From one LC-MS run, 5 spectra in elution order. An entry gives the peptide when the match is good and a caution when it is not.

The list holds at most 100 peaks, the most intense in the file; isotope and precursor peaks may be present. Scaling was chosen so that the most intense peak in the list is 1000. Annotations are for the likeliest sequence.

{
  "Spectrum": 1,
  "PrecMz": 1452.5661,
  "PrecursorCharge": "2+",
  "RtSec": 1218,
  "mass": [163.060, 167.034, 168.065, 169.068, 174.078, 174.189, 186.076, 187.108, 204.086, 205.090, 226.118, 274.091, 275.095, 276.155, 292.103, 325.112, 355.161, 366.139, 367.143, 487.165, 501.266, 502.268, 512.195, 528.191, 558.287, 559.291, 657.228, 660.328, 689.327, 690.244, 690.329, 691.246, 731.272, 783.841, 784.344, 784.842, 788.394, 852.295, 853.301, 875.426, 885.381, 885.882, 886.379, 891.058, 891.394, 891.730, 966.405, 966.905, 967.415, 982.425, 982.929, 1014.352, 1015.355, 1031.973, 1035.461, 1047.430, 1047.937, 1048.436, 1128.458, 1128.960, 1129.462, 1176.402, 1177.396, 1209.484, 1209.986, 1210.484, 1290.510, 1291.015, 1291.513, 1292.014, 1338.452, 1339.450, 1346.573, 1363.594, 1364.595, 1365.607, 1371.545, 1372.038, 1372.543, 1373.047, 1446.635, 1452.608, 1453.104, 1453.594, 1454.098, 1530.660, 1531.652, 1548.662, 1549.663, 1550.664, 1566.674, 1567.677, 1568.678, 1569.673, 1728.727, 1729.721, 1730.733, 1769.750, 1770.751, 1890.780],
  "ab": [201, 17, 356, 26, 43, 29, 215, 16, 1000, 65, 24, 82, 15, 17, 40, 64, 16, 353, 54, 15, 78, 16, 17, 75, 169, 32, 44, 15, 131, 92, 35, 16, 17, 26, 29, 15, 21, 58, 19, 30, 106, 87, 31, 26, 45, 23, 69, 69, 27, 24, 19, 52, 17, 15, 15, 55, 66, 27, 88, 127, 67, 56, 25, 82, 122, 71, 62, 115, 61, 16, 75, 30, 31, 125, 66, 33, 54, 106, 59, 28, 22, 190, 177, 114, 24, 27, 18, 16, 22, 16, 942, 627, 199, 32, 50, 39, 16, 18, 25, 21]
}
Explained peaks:
168.065 HexNAc-2H2O
169.068 HexNAc-2H2O isotope
186.076 HexNAc-H2O
187.108 a2
204.086 HexNAc
205.090 HexNAc isotope
226.118 internal PQ
276.155 y2
355.161 internal PQE
366.139 HexHexNAc
367.143 HexHexNAc isotope
501.266 y4
502.268 y4 isotope
528.191 Hex2HexNAc
558.287 y5
559.291 y5 isotope
689.327 y6
690.329 y6 isotope
783.841 Y1 2+
784.344 Y1 2+ isotope
784.842 Y1 2+ 2nd isotope
788.394 y7
875.426 y8
885.381 Y2 2+
885.882 Y2 2+ isotope
886.379 Y2 2+ 2nd isotope
966.405 Y3 2+
966.905 Y3 2+ isotope
967.415 Y3 2+ 2nd isotope
1035.461 y9
1047.430 Y4 2+
1047.937 Y4 2+ isotope
1048.436 Y4 2+ 2nd isotope
1128.458 Y5 2+
1128.960 Y5 2+ isotope
1129.462 Y5 2+ 2nd isotope
1363.594 Y0
1364.595 Y0 isotope
1365.607 Y0 2nd isotope
1566.674 Y1
1567.677 Y1 isotope
1568.678 Y1 2nd isotope
1569.673 Y1 3rd isotope
1769.750 Y2
1770.751 Y2 isotope
Proposed peptide: DVNC[Carbamidomethyl]SVMGPQEK, glycosylated (about 1541 Da of glycan, composition uncertain) 90%

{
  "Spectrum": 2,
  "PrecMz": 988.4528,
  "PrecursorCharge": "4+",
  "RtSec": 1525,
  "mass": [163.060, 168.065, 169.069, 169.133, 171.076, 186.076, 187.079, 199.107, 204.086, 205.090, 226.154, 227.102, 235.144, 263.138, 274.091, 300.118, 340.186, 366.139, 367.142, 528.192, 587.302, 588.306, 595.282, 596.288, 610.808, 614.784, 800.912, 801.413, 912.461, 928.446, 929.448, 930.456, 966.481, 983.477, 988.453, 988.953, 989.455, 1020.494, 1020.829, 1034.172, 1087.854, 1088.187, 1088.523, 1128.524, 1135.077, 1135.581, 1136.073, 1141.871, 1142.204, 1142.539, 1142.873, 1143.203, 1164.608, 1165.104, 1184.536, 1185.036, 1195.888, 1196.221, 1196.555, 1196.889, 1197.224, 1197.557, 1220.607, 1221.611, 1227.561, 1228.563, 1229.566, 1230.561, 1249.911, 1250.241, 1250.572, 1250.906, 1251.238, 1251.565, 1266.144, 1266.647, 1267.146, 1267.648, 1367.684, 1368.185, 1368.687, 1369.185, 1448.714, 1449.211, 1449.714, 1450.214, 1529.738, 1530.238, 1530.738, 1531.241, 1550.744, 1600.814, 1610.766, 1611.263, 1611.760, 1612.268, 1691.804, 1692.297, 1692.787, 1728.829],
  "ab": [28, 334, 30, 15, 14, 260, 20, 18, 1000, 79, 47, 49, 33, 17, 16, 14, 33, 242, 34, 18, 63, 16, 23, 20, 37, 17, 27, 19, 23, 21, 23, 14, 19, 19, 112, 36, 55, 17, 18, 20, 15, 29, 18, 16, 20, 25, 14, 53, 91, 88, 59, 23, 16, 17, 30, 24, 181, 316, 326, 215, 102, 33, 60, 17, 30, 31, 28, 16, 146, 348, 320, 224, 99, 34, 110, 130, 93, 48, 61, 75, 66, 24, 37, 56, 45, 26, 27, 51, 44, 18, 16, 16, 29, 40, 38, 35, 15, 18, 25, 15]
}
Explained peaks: nothing assigned
Proposed peptide: no confident match

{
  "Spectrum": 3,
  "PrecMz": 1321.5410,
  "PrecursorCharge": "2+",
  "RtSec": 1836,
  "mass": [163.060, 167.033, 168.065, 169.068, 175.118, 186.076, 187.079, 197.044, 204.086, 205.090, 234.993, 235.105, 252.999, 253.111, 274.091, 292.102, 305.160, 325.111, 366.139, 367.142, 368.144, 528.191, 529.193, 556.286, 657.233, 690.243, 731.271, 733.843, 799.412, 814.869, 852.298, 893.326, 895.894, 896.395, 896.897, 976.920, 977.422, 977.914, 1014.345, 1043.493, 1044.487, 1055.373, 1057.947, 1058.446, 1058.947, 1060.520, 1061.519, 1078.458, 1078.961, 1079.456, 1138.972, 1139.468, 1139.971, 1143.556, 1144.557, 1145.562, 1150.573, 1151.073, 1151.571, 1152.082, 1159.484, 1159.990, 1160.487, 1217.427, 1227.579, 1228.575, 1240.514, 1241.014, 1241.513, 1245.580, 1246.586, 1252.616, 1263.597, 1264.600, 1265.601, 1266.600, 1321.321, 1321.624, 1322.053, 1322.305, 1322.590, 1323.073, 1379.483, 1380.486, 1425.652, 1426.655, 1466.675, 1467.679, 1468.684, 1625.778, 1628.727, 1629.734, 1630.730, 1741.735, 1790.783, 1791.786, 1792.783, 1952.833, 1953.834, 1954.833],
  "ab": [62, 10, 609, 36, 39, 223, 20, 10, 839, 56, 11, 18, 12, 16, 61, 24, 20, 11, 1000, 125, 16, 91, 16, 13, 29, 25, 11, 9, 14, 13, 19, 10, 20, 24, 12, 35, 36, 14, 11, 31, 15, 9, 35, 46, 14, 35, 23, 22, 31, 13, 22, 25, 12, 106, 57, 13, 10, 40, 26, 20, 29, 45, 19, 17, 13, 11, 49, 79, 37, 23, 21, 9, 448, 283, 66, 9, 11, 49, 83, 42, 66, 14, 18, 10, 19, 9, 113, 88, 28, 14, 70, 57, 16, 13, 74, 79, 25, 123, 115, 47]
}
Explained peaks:
168.065 HexNAc-2H2O
169.068 HexNAc-2H2O isotope
175.118 y1
186.076 HexNAc-H2O
187.079 HexNAc-H2O isotope
204.086 HexNAc
205.090 HexNAc isotope
305.160 y2-NH3
366.139 HexHexNAc
367.142 HexHexNAc isotope
368.144 HexHexNAc 2nd isotope
528.191 Hex2HexNAc
529.193 Hex2HexNAc isotope
556.286 y4
799.412 y7
814.869 Y3 2+
895.894 Y4 2+
896.395 Y4 2+ isotope
896.897 Y4 2+ 2nd isotope
976.920 Y5 2+
977.422 Y5 2+ isotope
1060.520 Y0
1061.519 Y0 isotope
1263.597 Y1
1264.600 Y1 isotope
1265.601 Y1 2nd isotope
1266.600 Y1 3rd isotope
1466.675 Y2
1467.679 Y2 isotope
1468.684 Y2 2nd isotope
1628.727 Y3
1629.734 Y3 isotope
1630.730 Y3 2nd isotope
1790.783 Y4
1791.786 Y4 isotope
1792.783 Y4 2nd isotope
1952.833 Y5
1953.834 Y5 isotope
1954.833 Y5 2nd isotope
Proposed peptide: FNGSVSFFR plus an N-glycan near 1582 Da; its composition is open 90%

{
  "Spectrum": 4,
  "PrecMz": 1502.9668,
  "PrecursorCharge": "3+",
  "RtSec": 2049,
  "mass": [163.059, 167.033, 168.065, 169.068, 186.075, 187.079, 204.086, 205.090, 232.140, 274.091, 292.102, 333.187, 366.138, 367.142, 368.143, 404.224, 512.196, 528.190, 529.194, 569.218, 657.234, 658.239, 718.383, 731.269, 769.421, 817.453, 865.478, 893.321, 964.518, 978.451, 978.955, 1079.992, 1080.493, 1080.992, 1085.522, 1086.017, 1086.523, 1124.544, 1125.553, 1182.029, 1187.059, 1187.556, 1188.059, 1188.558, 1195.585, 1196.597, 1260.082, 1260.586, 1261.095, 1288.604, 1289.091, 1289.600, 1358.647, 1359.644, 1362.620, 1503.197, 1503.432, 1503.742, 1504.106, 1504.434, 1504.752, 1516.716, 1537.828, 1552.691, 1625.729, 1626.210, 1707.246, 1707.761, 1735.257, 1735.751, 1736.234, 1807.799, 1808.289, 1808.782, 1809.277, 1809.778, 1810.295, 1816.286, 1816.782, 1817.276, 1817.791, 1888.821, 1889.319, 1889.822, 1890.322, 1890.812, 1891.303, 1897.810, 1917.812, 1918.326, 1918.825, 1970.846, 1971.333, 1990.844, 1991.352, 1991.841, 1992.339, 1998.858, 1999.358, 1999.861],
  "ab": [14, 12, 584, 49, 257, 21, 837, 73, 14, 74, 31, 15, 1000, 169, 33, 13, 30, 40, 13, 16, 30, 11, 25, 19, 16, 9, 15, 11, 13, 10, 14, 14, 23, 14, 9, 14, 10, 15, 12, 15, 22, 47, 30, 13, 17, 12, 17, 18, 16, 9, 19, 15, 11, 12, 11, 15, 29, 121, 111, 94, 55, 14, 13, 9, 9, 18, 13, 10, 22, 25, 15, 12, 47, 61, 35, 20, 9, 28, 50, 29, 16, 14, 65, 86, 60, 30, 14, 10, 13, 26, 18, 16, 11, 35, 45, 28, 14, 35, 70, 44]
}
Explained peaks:
168.065 HexNAc-2H2O
169.068 HexNAc-2H2O isotope
186.075 HexNAc-H2O
187.079 HexNAc-H2O isotope
204.086 HexNAc
205.090 HexNAc isotope
232.140 y2
333.187 y3
366.138 HexHexNAc
367.142 HexHexNAc isotope
368.143 HexHexNAc 2nd isotope
404.224 y4
512.196 HexHexNAcFuc
528.190 Hex2HexNAc
529.194 Hex2HexNAc isotope
718.383 y7
964.518 y9
978.451 y18 2+
978.955 y18 2+ isotope
1124.544 y10
1125.553 y10 isotope
1187.059 Y1 2+
1187.556 Y1 2+ isotope
1188.059 Y1 2+ 2nd isotope
1188.558 Y1 2+ 3rd isotope
1195.585 y11
1196.597 y11 isotope
1260.082 Y1+Fuc 2+
1260.586 Y1+Fuc 2+ isotope
1261.095 Y1+Fuc 2+ 2nd isotope
1358.647 y12
1359.644 y12 isotope
1516.716 y14
Proposed peptide: ITPNNNGTYAC[Carbamidomethyl]FVSNLATGR, glycosylated (about 2337 Da of glycan, composition uncertain) 90%

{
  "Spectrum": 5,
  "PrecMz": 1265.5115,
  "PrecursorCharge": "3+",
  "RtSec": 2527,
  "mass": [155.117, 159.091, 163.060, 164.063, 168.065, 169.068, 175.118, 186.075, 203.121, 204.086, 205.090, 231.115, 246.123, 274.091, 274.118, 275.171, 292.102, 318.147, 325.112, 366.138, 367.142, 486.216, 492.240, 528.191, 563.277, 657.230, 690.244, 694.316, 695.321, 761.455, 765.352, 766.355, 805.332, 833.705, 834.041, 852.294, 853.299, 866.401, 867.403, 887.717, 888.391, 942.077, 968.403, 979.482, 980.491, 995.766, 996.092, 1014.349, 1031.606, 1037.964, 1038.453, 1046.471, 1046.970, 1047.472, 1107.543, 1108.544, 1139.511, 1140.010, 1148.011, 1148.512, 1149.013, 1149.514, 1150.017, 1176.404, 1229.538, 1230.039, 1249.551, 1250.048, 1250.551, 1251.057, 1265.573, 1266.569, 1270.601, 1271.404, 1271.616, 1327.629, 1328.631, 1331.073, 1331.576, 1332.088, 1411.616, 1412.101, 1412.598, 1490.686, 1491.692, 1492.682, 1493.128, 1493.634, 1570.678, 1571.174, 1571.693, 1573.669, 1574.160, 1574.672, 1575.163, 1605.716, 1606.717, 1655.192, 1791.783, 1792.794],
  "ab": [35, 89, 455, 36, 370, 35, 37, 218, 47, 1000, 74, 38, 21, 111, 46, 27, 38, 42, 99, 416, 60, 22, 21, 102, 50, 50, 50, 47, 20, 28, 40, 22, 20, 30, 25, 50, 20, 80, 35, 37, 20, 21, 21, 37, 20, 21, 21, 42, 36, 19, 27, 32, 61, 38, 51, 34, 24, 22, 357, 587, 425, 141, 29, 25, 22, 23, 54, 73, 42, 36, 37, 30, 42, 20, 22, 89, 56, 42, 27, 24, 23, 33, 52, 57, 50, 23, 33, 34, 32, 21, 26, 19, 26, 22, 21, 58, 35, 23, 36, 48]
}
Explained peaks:
159.091 Imm-W
168.065 HexNAc-2H2O
169.068 HexNAc-2H2O isotope
175.118 y1
186.075 HexNAc-H2O
203.121 a2
204.086 HexNAc
205.090 HexNAc isotope
231.115 b2
246.123 y4 2+
274.118 internal SW
318.147 b3
366.138 HexHexNAc
367.142 HexHexNAc isotope
486.216 b4-H2O
528.191 Hex2HexNAc
805.332 b6
968.403 b7
1046.471 Y0 2+
1046.970 Y0 2+ isotope
1047.472 Y0 2+ 2nd isotope
1148.011 Y1 2+
1148.512 Y1 2+ isotope
1149.013 Y1 2+ 2nd isotope
1149.514 Y1 2+ 3rd isotope
1249.551 Y2 2+
1250.048 Y2 2+ isotope
1250.551 Y2 2+ 2nd isotope
1251.057 Y2 2+ 3rd isotope
1270.601 y11-NH3
1411.616 b11-H2O
Proposed peptide: VMSWWDYGYQITAMANR plus an N-glycan near 1703 Da; its composition is open 90%

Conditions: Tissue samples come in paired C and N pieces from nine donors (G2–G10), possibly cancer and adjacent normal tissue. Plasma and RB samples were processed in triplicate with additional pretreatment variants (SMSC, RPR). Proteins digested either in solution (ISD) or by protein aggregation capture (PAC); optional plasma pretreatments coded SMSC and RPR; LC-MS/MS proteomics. Peptides were generated by digestion with trypsin. The fragmentation method was HCD.